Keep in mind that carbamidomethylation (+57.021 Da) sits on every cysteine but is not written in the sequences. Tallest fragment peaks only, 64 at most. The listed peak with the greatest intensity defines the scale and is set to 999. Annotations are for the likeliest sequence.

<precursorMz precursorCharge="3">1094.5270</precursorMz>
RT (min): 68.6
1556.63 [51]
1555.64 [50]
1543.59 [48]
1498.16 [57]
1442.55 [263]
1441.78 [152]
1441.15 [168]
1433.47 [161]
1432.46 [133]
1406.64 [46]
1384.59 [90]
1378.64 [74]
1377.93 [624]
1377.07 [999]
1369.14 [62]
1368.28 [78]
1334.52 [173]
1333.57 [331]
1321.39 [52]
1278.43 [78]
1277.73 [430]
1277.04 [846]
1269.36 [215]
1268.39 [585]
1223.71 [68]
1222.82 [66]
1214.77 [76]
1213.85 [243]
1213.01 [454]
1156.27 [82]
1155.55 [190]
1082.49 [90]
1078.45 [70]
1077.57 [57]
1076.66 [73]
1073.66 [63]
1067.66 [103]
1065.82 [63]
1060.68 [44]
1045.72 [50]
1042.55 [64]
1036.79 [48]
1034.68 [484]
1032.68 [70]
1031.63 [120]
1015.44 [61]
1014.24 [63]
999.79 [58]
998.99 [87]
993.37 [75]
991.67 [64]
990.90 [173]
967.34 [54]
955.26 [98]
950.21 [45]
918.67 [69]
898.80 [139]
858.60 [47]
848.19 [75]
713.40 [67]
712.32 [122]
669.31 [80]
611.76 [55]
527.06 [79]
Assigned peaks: 1223.71 is y11, 898.80 is y16(2+), 990.90 is y18(2+) +AL, 1034.68 is y19(2+) +S, 1155.55 is y21(2+) +EI, 1213.01 is y22(2+) +D, 1277.04 is y23(2+) +Q, 1333.57 is y24(2+) +I, 1377.07 is y25(2+) +S, 1441.15 is y26(2+) +Q, 998.99 is y27(3+) +L, 1432.46 is y26-H2O(2+), 712.32 is b7-NH3, 1082.49 is y20-NH3(2+) or y20-H2O(2+), 713.40 is b7-NH3+i
ID: ATDLQSIQDEISALTDEIDGISNRTEFN[Deamidated]GK
Probability: 75%
Competing matches: ATDLQSIQDEISALTDEIDGISN[Deamidated]RTEFNGK, 15%
From protein: Flagellin (hag, P02968)
Residues: 106-135
Protein's organism: Bacillus subtilis

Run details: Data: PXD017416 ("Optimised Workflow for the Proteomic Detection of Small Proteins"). organism=Bacillus subtilis subsp. subtilis str. 168. Conditions of this sample: strain: 168 trp+; material: cells (intracellular proteins); extract: Lys-C digest; method: LTQ Orbitrap Elite, CID. Precursor fragmentation: CID. Fragments were measured at unit resolution, so match them within 0.5 m/z.